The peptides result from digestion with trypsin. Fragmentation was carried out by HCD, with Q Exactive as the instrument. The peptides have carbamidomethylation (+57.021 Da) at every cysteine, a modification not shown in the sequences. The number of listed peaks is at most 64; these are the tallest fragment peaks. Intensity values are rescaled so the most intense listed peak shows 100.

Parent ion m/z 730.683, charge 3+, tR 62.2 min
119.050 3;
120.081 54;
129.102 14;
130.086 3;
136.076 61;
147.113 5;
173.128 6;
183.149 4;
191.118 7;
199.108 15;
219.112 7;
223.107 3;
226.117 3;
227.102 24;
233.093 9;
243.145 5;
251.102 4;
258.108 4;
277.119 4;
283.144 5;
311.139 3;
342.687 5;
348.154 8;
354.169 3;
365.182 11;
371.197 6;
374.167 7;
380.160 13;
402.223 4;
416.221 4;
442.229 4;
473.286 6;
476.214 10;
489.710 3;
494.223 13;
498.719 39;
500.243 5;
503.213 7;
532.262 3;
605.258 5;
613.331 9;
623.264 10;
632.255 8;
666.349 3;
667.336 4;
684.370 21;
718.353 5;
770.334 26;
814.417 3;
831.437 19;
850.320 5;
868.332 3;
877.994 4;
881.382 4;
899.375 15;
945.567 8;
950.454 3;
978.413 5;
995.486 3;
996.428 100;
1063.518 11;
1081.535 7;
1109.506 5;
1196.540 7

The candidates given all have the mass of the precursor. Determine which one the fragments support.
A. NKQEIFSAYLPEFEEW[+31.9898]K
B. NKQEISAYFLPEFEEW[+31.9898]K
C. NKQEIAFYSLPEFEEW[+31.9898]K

Choice C (NKQEIAFYSLPEFEEW[+31.9898]K).

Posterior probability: 90%
What each peak is:
ion	m/z
y1	147.113
y2	365.182
y3	494.223
y4	623.264
y5	770.334
y6	899.375
y7	996.428
y7²⁺	498.719
y8	1109.506
y9	1196.540
b2	243.145
b4	500.243
b5	613.331
b6	684.370
b6²⁺	342.687
b7	831.437
b7²⁺	416.221
b9	1081.535
y1-H2O	129.102
y1-NH3	130.086
y2-NH3	348.154
y3-H2O	476.214
y4-H2O	605.258
y7-H2O	978.413
y7-H2O²⁺	489.710
b2-NH3	226.117
b6-H2O	666.349
b6-NH3	667.336
b7-NH3	814.417
b9-H2O	1063.518
b9-H2O²⁺	532.262
internal AF-CO	191.118
internal PE-CO	199.108
internal AF	219.112
internal YS-CO	223.107
internal PE	227.102
internal YS-H2O	233.093
internal YS	251.102
internal QE	258.108
internal EF	277.119
internal FY-CO	283.144
internal FY	311.139
internal QEIA	442.229
internal PEFE	503.213
internal PEFEE	632.255
internal PEFEEW[+31.9898]	850.320
F immonium	120.081
Y immonium	136.076